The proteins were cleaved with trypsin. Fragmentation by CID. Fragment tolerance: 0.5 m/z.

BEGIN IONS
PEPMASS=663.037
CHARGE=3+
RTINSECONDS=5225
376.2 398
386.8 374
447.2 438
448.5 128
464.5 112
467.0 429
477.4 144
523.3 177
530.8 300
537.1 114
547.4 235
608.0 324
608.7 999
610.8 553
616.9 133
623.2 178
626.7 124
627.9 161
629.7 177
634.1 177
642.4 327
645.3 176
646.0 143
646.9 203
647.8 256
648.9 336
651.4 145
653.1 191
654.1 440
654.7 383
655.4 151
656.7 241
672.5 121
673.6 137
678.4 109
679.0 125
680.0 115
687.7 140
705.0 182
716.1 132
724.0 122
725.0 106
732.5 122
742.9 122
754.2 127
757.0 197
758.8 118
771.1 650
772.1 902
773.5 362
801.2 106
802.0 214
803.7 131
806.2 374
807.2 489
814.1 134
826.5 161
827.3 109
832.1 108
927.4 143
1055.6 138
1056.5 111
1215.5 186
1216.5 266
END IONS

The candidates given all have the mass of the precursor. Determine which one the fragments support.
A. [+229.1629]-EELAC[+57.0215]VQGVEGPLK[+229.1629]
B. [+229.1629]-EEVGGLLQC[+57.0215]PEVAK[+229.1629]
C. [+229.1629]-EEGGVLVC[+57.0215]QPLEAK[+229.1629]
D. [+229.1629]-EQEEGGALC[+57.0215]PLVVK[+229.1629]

Answer: B ([+229.1629]-EEVGGLLQC[+57.0215]PEVAK[+229.1629]).

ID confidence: 99%
Ions assigned: 376.2 -> y(1), 386.8 -> y(5)^2, 447.2 -> y(2), 464.5 -> b(7)^2, 467.0 -> y(6)^2, 530.8 -> y(7)^2, 608.7 -> b(9)^2, 656.7 -> b(10)^2, 672.5 -> y(10)^2, 771.1 -> b(12)^2, 772.1 -> y(5), 806.2 -> b(13)^2, 927.4 -> b(7), 1055.6 -> b(8), 1056.5 -> b(8) iso1, 1215.5 -> b(9)